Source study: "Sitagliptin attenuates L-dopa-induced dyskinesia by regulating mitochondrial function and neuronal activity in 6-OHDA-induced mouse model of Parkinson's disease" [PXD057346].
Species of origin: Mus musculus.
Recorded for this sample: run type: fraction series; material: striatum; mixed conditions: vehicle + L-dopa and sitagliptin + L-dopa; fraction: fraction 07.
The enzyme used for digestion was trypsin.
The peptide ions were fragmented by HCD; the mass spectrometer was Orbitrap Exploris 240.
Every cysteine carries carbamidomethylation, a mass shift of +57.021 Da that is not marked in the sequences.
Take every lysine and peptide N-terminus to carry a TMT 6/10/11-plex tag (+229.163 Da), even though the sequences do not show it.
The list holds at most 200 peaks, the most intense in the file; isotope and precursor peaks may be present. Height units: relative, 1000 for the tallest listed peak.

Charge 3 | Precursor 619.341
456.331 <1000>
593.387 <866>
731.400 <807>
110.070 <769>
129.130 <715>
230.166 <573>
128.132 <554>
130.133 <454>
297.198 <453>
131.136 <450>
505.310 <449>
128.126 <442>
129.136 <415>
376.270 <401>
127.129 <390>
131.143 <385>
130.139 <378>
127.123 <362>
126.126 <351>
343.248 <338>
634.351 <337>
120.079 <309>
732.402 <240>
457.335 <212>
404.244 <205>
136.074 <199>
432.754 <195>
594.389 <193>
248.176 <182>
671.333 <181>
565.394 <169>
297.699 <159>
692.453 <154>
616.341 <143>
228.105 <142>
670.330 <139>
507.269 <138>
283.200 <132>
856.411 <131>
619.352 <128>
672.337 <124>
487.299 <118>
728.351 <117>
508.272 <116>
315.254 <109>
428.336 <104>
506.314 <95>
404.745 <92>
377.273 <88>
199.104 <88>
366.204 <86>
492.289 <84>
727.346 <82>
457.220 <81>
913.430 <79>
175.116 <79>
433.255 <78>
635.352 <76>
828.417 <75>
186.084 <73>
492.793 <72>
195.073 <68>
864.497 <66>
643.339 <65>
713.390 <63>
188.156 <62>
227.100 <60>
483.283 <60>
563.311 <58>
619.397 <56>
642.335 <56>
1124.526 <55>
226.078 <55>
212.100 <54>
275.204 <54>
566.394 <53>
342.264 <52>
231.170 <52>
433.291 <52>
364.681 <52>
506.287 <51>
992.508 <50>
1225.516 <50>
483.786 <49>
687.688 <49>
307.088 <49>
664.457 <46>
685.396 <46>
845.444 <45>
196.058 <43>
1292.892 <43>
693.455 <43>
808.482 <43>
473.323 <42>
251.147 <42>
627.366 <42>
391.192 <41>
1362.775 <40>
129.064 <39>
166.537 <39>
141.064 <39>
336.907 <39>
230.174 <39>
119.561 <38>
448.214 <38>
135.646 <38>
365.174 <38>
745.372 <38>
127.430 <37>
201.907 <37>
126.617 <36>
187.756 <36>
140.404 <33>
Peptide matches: {"ILHVN(+0.98)GFNPEEK": "very high"}
Calculated mass: 1855.0245 Da
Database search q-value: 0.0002
From protein: Guanine nucleotide-binding protein G(olf) subunit alpha (Gnal, Q8CGK7)
Position in protein: 64-75
Organism: Mus musculus
Observed mass: 1855.001 Da
Assigned peaks:
- 110.070: imm(H)
- 120.079: imm(F)
- 126.126: reporter
- 127.123: reporter
- 127.129: reporter
- 128.126: reporter
- 128.132: reporter
- 129.130: reporter
- 129.136: reporter
- 130.133: reporter
- 130.139: reporter
- 131.136: reporter
- 131.143: reporter
- 199.104: int(PE-CO)
- 212.100: int(NP)
- 227.100: int(PE)
- 230.166: tag ion
- 231.170: tag ion M+1
- 251.147: int(LH)
- 297.198: b(3)++
- 297.699: b(3)++ M+1
- 315.254: a(1)
- 343.248: b(1)
- 366.204: y(4)++
- 376.270: y(1)
- 377.273: y(1) M+1
- 404.244: b(5)++
- 404.745: b(5)++ M+1
- 428.336: a(2)
- 432.754: b(6)++
- 433.255: b(6)++ M+1
- 456.331: b(2)
- 457.335: b(2) M+1
- 487.299: y(2)-H2O
- 505.310: y(2)
- 506.287: b(7)++
- 506.314: y(2) M+1
- 563.311: b(8)++
- 565.394: a(3)
- 566.394: a(3) M+1
- 593.387: b(3)
- 594.389: b(3) M+1
- 616.341: y(3)-H2O
- 634.351: y(3)
- 635.352: y(3) M+1
- 664.457: a(4)
- 692.453: b(4)
- 693.455: b(4) M+1
- 713.390: y(4)-H2O
- 731.400: y(4)
- 732.402: y(4) M+1
- 828.417: y(5)-NH3
- 845.444: y(5)
- 864.497: b(6)
- 992.508: y(6)